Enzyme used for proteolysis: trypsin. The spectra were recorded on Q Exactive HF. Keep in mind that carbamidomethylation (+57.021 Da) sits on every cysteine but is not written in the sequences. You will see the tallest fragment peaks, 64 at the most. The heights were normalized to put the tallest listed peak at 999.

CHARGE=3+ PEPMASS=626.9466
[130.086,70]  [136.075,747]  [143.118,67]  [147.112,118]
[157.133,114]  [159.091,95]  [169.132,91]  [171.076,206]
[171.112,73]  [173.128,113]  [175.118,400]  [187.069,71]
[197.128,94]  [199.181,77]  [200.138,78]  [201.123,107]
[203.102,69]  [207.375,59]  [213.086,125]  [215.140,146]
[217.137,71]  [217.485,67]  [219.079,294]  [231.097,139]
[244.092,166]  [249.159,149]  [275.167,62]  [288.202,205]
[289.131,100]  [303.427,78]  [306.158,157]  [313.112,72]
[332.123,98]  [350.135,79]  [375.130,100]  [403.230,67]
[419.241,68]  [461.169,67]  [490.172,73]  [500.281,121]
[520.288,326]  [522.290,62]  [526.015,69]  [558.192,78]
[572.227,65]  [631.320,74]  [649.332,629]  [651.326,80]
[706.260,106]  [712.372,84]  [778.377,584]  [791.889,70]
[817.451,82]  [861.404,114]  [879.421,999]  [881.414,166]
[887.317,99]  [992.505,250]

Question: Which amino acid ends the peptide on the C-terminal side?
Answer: Arginine (R).

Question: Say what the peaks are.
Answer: 136.075 -> immonium Y | 175.118 -> y1 | 197.128 -> internal IT-H2O | 203.102 -> internal TE-CO | 213.086 -> internal TE-H2O | 215.140 -> internal IT | 219.079 -> a2 | 231.097 -> internal TE | 244.092 -> internal QD | 289.131 -> y2-NH3 | 306.158 -> y2 | 332.123 -> internal DSF-H2O | 350.135 -> internal DSF | 375.130 -> b3 | 419.241 -> y3 | 520.288 -> y4 | 631.320 -> y5-H2O | 649.332 -> y5 | 778.377 -> y6 | 861.404 -> y7-H2O | 879.421 -> y7 | 887.317 -> b7 | 992.505 -> y8

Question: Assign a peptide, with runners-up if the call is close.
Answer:
1. DMQDSFYITEETLMR 99%

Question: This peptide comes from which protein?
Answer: Phenylalanine--tRNA ligase alpha subunit (pheS, A0ABN3ZGE0), residues 154 to 168.

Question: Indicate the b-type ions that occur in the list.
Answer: b3 and b7.